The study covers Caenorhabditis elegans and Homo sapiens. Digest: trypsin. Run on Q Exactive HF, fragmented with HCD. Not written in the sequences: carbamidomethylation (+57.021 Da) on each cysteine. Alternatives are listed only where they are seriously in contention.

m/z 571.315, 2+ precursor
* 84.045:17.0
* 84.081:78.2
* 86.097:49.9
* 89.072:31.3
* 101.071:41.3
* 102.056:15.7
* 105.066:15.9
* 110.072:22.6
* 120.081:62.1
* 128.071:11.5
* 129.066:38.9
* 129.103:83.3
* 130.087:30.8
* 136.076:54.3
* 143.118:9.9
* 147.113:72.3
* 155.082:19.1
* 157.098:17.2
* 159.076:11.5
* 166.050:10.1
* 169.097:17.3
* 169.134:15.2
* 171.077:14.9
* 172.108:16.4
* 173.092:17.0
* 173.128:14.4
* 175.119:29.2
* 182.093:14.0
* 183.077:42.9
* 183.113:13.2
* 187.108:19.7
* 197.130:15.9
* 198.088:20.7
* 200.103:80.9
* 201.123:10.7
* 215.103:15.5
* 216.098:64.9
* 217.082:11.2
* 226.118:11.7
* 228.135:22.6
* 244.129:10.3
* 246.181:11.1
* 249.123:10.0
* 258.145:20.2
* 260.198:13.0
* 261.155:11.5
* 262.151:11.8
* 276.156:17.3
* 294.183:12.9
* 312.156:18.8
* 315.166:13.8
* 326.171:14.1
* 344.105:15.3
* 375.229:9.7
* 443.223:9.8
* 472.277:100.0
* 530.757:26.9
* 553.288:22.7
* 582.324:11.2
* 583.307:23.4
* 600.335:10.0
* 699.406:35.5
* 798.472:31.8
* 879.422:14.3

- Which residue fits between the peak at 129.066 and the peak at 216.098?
  Gap: 87.032 | Match: serine (S) | Residue mass: 87.032

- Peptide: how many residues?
  11 amino acid residues.

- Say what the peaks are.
  y1	147.113
y2	276.156
y4	472.277
y5	600.335
y6	699.406
y7	798.472
b2	129.066
b3	216.098
b5	443.223
y1-H2O	129.103
y1-NH3	130.087
y2-H2O	258.145
y5-H2O	582.324
y5-NH3	583.307
b3-H2O	198.088
a2	101.071
int. SQV	315.166
int. PVE	326.171
Imm-E-H2O	84.045
Imm-K-NH3	84.081
Imm-E	102.056

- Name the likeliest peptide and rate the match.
  GASQVVQPVEK
Assignment confidence: 0.99
Alternative assignments: none close